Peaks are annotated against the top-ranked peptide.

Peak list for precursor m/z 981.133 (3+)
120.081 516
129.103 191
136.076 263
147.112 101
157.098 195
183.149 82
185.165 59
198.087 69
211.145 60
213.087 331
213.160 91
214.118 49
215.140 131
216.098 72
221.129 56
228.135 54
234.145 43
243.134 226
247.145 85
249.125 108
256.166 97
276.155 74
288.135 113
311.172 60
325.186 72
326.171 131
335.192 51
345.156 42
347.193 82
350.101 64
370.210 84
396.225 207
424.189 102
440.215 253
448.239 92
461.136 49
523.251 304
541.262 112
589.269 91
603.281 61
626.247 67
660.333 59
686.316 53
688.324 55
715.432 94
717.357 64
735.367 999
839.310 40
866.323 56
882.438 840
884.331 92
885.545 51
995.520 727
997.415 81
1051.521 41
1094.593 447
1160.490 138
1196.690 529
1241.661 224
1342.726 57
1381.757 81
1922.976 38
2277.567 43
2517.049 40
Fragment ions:
y1 +K 147.112
y2 +E 276.155
y3 +A 347.193
y4 +T 448.239
y6 +PW(kyn) 735.367
y7 +F 882.438
y8 +I 995.520
y9 +V 1094.593
y10 +F 1241.661
y11 +T 1342.726
b2 +IE 243.134
b7 884.331
b8 +L 997.415
b9 +Y 1160.490
y1-H2O 129.103
y6-H2O 717.357
b7-H2O 866.323
a2 215.140
internal-VI-CO 185.165
internal-NT-H2O 198.087
internal-PD 213.087
internal-VI 213.160
internal-NT 216.098
internal-TF-CO 221.129
internal-LN 228.135
internal-FV 247.145
internal-TF 249.125
internal-PW(kyn) 288.135
internal-PDL 326.171
internal-SDM(ox) 350.101
internal-M(ox)YL 424.189
internal-YLY 440.215
internal-PDLNT 541.262
imm(F) 120.081
imm(Y) 136.076
Peptide matches:
#1 IEESDM(ox)YLYPDLNTFVIFPW(kyn)TAEK, probability 0.90
PTMs: oxidation on M6 and oxidation to kynurenine on W20 | Molecular formula: C137H197N27O43S | Monoisotopic mass: 2940.3779 Da | Share of listed intensity explained: 72% | Backbone bonds with an ion: 14 of 23 | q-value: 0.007 | From protein: Glutamine synthetase (glnA, P12425) | Order not shown by the fragments: I1-E2, E3-Y7, P10-N13, P19-W20

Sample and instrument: The sample was obtained from Bacillus subtilis subsp. subtilis str. 168. Conditions of this sample: strain: 168. The proteins had been digested by trypsin. Instrument = Q Exactive.